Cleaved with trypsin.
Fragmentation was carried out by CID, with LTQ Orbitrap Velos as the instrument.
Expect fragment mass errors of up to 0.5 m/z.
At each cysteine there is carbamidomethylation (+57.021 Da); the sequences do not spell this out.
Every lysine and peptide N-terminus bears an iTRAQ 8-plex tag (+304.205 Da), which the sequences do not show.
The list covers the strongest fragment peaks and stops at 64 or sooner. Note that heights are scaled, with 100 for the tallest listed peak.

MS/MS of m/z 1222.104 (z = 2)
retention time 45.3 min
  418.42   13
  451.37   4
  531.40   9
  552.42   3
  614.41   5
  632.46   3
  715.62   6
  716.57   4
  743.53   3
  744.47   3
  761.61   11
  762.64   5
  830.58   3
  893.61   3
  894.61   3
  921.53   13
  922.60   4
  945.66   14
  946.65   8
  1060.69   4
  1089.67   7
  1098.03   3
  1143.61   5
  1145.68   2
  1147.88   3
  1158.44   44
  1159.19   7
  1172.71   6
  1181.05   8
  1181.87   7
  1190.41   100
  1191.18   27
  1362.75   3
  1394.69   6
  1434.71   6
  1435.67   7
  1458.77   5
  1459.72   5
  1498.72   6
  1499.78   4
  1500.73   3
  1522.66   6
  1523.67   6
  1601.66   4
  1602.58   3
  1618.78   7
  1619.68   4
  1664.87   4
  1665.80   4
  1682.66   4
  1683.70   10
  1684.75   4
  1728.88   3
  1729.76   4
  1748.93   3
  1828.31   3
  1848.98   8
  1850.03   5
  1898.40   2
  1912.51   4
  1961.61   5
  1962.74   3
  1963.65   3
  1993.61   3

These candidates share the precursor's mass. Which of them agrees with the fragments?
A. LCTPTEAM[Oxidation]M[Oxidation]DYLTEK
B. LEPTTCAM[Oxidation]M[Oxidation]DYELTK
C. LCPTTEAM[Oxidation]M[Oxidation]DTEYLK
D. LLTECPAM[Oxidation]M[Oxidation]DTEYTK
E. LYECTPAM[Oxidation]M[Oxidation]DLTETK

D: LLTECPAM[Oxidation]M[Oxidation]DTEYTK. Matched ions (b and y): 2 for A, 3 for B, 2 for C, 16 for D and 3 for E.

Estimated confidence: near certain
Peak assignments: [(945.66, "y5"), (921.53, "b5"), (418.42, "b1"), (761.61, "b4"), (531.40, "b2"), (946.65, "y5 13C"), (1089.67, "b7"), (1522.66, "y10"), (1523.67, "y10 13C"), (715.62, "y3"), (1498.72, "b10"), (762.64, "b4 13C"), (614.41, "b3-18"), (451.37, "y1"), (1682.66, "y11"), (1499.78, "b10 13C"), (1060.69, "y6"), (922.60, "b5 13C"), (1664.87, "y11-18"), (893.61, "a5"), (552.42, "y2"), (632.46, "b3"), (1728.88, "b12"), (743.53, "b4-18")]